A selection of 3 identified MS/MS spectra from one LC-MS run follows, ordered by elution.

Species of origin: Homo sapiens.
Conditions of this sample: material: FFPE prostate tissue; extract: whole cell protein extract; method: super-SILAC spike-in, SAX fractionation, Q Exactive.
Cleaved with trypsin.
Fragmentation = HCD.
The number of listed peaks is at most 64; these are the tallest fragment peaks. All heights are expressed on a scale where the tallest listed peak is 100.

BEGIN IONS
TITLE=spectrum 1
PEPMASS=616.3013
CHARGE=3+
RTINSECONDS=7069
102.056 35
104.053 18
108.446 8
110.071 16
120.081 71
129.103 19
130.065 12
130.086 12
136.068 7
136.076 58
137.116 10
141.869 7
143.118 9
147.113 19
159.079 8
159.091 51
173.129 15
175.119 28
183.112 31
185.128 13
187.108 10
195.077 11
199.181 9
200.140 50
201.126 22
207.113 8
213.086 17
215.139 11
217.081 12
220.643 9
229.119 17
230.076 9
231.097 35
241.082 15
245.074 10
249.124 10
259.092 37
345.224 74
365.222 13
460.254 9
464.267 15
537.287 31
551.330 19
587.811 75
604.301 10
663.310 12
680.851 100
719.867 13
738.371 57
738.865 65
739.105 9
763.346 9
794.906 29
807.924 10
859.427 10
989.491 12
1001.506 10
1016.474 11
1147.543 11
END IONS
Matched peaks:
- 175.119: y1 +R
- 345.224: y3 +GL
- 460.254: y4 +N(+0.98)
- 365.222: y6++ +LR
- 537.287: y9++ +TNE
- 587.811: y10++ +T
- 680.851: y11++ +W
- 738.371: y12++ +D
- 794.906: y13++ +L
- 859.427: y14++ +E
- 259.092: b2 +EE
- 241.082: b2-H2O
- 102.056: a1
- 231.097: a2
- 229.119: LD internal
- 159.091: Imm-W
Proposed peptide: EELDWTTNELRN(+0.98)GLR
Est. probability: 99%
Modified residues: deamidation on N12
Formula: C78H123N23O29
Precursor error: -2.0 ppm
Backbone bonds with an ion: 10 of 14

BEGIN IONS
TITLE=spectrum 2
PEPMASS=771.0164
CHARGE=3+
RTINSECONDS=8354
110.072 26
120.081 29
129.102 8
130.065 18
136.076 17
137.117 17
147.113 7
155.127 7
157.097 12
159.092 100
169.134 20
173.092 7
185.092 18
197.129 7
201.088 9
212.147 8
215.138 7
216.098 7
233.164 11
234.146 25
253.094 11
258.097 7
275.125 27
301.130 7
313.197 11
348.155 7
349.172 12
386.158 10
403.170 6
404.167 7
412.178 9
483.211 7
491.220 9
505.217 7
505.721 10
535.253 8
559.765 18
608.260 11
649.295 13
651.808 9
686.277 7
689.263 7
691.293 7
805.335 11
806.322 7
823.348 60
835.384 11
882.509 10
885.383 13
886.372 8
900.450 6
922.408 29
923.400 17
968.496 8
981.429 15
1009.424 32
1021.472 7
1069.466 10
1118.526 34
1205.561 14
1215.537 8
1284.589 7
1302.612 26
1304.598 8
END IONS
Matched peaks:
- 147.113: y1 +K
- 234.146: y2 +S
- 349.172: y3 +N(+0.98)
- 535.253: y4 +W
- 649.295: y5 +N
- 922.408: y7 +SW
- 1021.472: y8 +V
- 1118.526: y9 +P
- 559.765: y9++
- 1205.561: y10 +S
- 1302.612: y11 +P
- 651.808: y11++
- 275.125: b2 +HH
- 404.167: b3 +E
- 608.260: b5 +GF
- 823.348: b7 +TN
- 412.178: b7++
- 1009.424: b8 +W
- 505.217: b8++
- 129.102: y1-H2O
- 1284.589: y11-H2O
- 386.158: b3-H2O
- 691.293: b6-H2O
- 805.335: b7-H2O
- 806.322: b7-NH3
- 403.170: b7-H2O++
- 981.429: a8
- 157.097: PS-CO internal
- 169.134: PV-CO internal
- 185.092: PS internal
- 197.129: PV internal
- 216.098: TN internal
- 301.130: NW internal
- 110.072: Imm-H
- 120.081: Imm-F
- 159.092: Imm-W
Proposed peptide: HHEGFTNWPSPVSWNWN(+0.98)SK
Est. probability: 99%
Modified residues: deamidation on N17
Formula: C107H139N29O30
Precursor error: +1.3 ppm
Backbone bonds with an ion: 14 of 18

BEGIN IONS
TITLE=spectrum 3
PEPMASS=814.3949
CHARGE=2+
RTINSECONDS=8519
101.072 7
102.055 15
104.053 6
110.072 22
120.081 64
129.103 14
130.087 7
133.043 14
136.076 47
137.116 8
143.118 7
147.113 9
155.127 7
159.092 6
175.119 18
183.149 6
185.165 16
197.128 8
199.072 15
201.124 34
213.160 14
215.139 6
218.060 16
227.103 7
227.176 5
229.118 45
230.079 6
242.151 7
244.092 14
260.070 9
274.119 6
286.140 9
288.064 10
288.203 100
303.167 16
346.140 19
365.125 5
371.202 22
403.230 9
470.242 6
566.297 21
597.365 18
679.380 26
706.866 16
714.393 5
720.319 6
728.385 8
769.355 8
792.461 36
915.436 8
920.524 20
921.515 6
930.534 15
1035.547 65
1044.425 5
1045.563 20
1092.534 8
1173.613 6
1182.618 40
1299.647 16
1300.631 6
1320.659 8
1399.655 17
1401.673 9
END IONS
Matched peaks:
- 175.119: y1 +R
- 288.203: y2 +I
- 403.230: y3 +D
- 566.297: y4 +Y
- 679.380: y5 +L
- 792.461: y6 +L
- 920.524: y7 +Q
- 1035.547: y8 +N(+0.98)
- 1182.618: y9 +F
- 1399.655: y11 +GC(+57.02)
- 229.118: b2 +VE
- 286.140: b3 +G
- 201.124: a2
- 218.060: GC(+57.02) internal
- 227.176: LL internal
- 242.151: QL internal
- 244.092: N(+0.98)Q internal
- 365.125: GC(+57.02)F internal
- 101.072: Imm-Q
- 102.055: Imm-E
- 120.081: Imm-F
- 133.043: Imm-C(cam)
- 136.076: Imm-Y
Proposed peptide: VEGC(+57.02)FN(+0.98)QLLYDIR
Est. probability: 85%
Alternatives: VEGC(+57.02)FNQ(+0.98)LLYDIR, 15%
The doubt is over which residue is modified.
Modified residues: carbamidomethylation on C4 and deamidation on N6
Formula: C72H110N18O23S
Precursor error: +2.5 ppm
Backbone bonds with an ion: 11 of 12